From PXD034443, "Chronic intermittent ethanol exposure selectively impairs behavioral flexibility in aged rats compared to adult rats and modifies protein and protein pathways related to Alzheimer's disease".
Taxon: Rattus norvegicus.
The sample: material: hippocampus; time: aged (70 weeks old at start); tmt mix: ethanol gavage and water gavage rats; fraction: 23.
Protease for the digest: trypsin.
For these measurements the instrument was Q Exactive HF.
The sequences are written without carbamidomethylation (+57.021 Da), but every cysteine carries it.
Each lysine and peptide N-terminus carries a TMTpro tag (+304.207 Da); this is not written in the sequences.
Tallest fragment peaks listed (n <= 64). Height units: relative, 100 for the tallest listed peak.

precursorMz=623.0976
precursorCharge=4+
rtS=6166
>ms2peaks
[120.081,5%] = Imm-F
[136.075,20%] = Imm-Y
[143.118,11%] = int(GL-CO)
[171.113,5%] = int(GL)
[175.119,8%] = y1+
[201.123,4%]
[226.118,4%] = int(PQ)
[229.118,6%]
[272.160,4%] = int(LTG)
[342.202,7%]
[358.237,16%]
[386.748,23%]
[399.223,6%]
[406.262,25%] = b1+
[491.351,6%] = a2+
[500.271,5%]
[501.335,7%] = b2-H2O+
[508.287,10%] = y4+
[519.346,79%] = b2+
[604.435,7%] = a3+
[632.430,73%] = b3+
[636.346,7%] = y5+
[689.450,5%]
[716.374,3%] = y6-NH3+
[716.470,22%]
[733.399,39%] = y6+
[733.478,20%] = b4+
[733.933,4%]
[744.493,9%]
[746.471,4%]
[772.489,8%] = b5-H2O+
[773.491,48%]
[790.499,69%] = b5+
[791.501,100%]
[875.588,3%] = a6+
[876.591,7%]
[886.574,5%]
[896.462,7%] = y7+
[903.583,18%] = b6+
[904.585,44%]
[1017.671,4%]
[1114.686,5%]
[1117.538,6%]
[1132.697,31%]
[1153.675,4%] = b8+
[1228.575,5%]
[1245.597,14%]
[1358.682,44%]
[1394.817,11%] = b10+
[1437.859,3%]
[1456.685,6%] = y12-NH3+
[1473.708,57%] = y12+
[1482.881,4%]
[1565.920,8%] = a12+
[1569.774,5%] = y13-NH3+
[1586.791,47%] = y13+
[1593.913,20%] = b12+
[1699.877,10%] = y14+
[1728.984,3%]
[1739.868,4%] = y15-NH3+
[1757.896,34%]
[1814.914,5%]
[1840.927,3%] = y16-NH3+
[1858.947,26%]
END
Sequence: TLLTGLLDLQAQYPQFVSR and a sodium ion in place of a proton (+21.982 Da), position not fixed by the fragments (confidence 90%)
Protein: 4-aminobutyrate aminotransferase, mitochondrial (Abat, P50554); Location: 414-432